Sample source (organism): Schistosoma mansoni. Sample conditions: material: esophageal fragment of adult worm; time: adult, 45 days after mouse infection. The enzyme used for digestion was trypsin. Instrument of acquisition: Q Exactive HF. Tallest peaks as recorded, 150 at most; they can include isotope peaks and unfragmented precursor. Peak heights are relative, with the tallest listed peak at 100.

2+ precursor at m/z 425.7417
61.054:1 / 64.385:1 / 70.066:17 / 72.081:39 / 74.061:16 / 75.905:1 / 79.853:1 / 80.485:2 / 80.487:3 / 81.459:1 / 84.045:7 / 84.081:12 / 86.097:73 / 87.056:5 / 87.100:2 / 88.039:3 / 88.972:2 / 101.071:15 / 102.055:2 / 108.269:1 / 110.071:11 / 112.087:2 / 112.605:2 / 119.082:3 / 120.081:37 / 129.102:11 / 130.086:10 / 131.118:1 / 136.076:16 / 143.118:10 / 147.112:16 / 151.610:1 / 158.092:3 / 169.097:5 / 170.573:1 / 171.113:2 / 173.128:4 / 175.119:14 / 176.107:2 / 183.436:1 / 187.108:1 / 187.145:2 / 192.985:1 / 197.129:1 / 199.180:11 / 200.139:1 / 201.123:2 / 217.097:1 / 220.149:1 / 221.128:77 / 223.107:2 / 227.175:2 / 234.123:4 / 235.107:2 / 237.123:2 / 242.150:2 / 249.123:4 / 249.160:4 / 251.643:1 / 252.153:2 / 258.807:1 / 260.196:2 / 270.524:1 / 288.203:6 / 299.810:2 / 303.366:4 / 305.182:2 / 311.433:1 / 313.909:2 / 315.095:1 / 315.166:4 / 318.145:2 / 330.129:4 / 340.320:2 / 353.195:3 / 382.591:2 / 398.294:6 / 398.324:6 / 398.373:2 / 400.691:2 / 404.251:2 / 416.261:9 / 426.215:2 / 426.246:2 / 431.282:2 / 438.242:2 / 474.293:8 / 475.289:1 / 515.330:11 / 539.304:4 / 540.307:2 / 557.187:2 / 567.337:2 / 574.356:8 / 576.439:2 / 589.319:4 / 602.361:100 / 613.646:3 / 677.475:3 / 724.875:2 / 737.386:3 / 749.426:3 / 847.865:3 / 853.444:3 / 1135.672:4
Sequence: TFSVQLR
Chance of being right: 99%
Elemental formula: C38H63N11O11
Theoretical neutral mass: 849.4709 Da
Precursor error: -2.4 ppm
Share of listed intensity explained: 60%
Cleavages seen: 6 of 6
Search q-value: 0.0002
Observed mass: 849.469 Da
Residues the ladder does not order: none
Peak annotations: y5 at 602.361 | a2 at 221.128 | imm L/I at 86.097 | imm V at 72.081 | imm F at 120.081 | a1 at 74.061 | imm Q at 101.071 | y1 at 175.119 | y4 at 515.330 | y3 at 416.261 | imm Q-NH3 at 84.045 | y2 at 288.203 | internal SV-H2O at 169.097 | internal SVQ at 315.166 | b2 at 249.123 | y1-NH3 at 158.092 | y6 at 749.426 | b3-H2O at 318.145 | internal FS at 235.107 | imm R-NH3 at 112.087 | internal QL at 242.150 | imm L/I iso1 at 87.100 | internal FS-H2O at 217.097 | internal SV at 187.108